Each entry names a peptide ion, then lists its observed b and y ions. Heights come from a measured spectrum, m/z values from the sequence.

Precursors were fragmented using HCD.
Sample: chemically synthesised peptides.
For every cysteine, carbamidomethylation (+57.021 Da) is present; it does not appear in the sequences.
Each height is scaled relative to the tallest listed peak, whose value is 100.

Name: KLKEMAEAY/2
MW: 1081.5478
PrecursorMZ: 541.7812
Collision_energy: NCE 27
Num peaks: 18
182.081 100 y(1)
242.186 7 b(2)
253.118 78 y(2)
351.204 4 b(6)++
370.281 6 b(3)
382.161 4 y(3)
415.726 19 b(7)++
451.244 65 b(8)++
453.198 2 y(4)
499.324 5 b(4)
584.238 2 y(5)
630.364 11 b(5)
701.401 27 b(6)
713.281 1 y(6)
830.444 79 b(7)
841.376 16 y(7)
901.481 65 b(8)
954.460 16 y(8)

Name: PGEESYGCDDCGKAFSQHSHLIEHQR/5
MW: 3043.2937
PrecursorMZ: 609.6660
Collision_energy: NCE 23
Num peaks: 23
155.081 6 b(2)
175.119 4 y(1)
284.124 11 b(3)
398.227 4 y(6)++
413.167 21 b(4)
440.236 8 y(3)
500.199 53 b(5)
506.924 5 y(12)+++
510.273 9 y(8)++
530.603 4 y(13)+++
569.279 18 y(4)
573.301 30 y(14)+++
578.802 10 y(9)++
645.652 20 y(16)+++
663.262 16 b(6)
683.994 21 y(17)+++
686.347 15 y(11)++
722.336 56 y(18)+++
750.625 6 b(20)+++
775.680 54 y(19)+++
788.320 10 b(21)+++
794.687 100 y(20)+++
849.041 8 y(21)+++

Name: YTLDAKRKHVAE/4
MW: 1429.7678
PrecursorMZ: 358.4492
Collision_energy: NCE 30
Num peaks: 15
148.060 70 y(1)
219.098 22 y(2)
265.118 16 b(2)
313.523 11 y(8)+++
351.865 3 y(9)+++
371.877 2 b(9)+++
389.560 5 y(10)+++
423.242 3 y(11)+++
434.262 6 y(7)++
455.225 5 y(4)
469.780 30 y(8)++
493.229 4 b(4)
527.294 100 y(9)++
583.836 40 y(10)++
739.421 2 y(6)

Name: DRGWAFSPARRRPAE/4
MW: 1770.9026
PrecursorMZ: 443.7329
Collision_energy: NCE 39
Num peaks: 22
148.060 94 y(1)
258.122 8 b(4)++
272.135 21 b(2)
293.640 3 b(5)++
316.150 11 y(3)
318.186 8 y(8)+++
329.157 34 b(3)
347.197 4 y(9)+++
367.174 14 b(6)++
396.220 10 y(10)+++
419.899 10 y(11)+++
428.249 8 y(7)++
434.227 8 b(11)+++
472.251 15 y(4)
476.775 61 y(8)++
515.236 78 b(4)
520.291 79 y(9)++
586.273 100 b(5)
593.826 66 y(10)++
628.353 6 y(5)
629.344 35 y(11)++
733.342 14 b(6)

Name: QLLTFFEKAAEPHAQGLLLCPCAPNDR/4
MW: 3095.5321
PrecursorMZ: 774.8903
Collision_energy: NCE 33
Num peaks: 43
175.119 16 y(1)
242.150 11 b(2)
251.124 5 y(4)++
286.643 1 y(5)++
290.146 1 y(2)
355.234 7 b(3)
366.658 1 y(6)++
404.189 2 y(3)
415.185 52 y(7)++
456.282 3 b(4)
495.200 11 y(8)++
501.242 41 y(4)
572.279 25 y(5)
575.319 1 b(10)++
590.305 1 b(16)+++
603.350 2 b(5)
628.000 1 b(17)+++
732.309 17 y(6)
750.419 1 b(6)
756.896 2 b(13)++
792.414 2 b(14)++
829.362 100 y(7)
856.444 3 b(15)++
879.461 1 b(7)
884.954 6 b(16)++
909.941 1 y(16)++
941.497 13 b(17)++
952.470 1 y(25)+++
989.393 7 y(8)
998.039 12 b(18)++
1007.556 1 b(8)
1054.581 4 b(19)++
1078.593 1 b(9)
1102.477 3 y(9)
1109.546 1 y(20)++
1134.596 2 b(20)++
1149.630 2 b(10)
1215.561 1 y(10)
1278.673 4 b(11)
1385.666 1 y(12)
1512.785 1 b(13)
1513.725 1 y(13)
1583.822 1 b(14)

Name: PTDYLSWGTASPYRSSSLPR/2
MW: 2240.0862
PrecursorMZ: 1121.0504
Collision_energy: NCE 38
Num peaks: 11
175.119 36 y(1)
199.108 23 b(2)
272.172 45 y(2)
314.135 100 b(3)
385.256 11 y(3)
477.198 64 b(4)
559.320 8 y(5)
590.282 7 b(5)
646.352 28 y(6)
964.487 94 y(17)++
1022.000 6 y(18)++

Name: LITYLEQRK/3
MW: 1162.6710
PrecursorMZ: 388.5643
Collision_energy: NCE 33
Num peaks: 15
147.113 16 y(1)
216.140 2 y(3)++
227.175 12 b(2)
280.661 2 y(4)++
303.214 3 y(2)
337.203 23 y(5)++
418.735 34 y(6)++
431.272 33 y(3)
469.259 59 y(7)++
509.290 1 b(8)++
525.801 11 y(8)++
560.315 58 y(4)
673.399 100 y(5)
836.462 25 y(6)
937.510 9 y(7)

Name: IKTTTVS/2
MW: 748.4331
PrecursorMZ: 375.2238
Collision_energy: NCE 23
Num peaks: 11
106.050 100 y(1)
205.118 45 y(2)
242.186 27 b(2)
273.168 9 b(5)++
322.703 4 b(6)++
343.234 5 b(3)
444.282 8 b(4)
508.261 7 y(5)
545.329 93 b(5)
636.356 76 y(6)
644.398 41 b(6)

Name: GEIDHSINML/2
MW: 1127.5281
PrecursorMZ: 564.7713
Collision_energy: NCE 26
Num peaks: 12
132.102 36 y(1)
187.071 8 b(2)
263.142 30 y(2)
377.185 6 y(3)
433.704 12 b(8)++
471.739 6 y(8)++
499.224 9 b(9)++
639.273 6 b(6)
752.357 19 b(7)
866.400 100 b(8)
942.471 26 y(8)
997.441 53 b(9)